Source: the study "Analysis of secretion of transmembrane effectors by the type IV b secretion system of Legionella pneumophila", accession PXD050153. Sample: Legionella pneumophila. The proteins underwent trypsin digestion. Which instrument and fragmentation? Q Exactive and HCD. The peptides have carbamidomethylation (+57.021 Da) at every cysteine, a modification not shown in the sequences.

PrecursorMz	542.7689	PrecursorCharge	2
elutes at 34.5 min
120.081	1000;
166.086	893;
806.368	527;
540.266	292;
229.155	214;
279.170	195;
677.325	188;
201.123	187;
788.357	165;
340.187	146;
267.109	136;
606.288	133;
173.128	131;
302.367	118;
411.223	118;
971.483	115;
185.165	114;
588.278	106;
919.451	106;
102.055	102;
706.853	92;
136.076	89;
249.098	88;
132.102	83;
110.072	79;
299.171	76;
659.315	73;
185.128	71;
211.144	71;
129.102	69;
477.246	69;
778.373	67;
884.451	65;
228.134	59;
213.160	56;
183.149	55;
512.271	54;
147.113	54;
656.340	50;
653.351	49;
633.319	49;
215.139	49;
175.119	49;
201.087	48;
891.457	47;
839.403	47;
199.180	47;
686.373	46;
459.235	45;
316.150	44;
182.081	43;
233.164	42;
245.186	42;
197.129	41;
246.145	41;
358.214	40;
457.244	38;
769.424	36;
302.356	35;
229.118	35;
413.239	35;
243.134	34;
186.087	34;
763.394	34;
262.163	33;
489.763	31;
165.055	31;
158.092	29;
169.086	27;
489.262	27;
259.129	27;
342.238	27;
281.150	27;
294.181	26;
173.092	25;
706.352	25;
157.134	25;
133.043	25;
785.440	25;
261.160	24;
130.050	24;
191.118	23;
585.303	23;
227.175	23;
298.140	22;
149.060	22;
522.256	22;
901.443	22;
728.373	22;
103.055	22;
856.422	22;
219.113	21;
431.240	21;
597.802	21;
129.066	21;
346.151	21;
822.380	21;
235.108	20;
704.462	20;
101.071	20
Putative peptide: EHPLEAELF
ID confidence: 0.99
Alternatives: -
Modified residues: none
Precursor mass error: -0.4 ppm
Intensity explained: 60%
Measured neutral mass: 1083.523 Da
Interpreted peaks: 102.055: a1, 110.072: Imm-H, 120.081: Imm-F, 166.086: y1, 173.092: int EA-CO, 183.149: int PL-CO, 201.087: int EA, 211.144: int PL, 215.139: int LE-CO, 243.134: int LE, 249.098: b2-H2O, 261.160: y2-H2O, 267.109: b2, 279.170: y2, 340.187: int PLE, 346.151: b3-H2O, 411.223: int PLEA, 459.235: b4-H2O, 477.246: b4, 540.266: int PLEAE, 588.278: b5-H2O, 606.288: b5, 653.351: int PLEAEL, 659.315: b6-H2O, 677.325: b6, 778.373: a7, 788.357: b7-H2O, 806.368: b7, 891.457: a8, 901.443: b8-H2O, 919.451: b8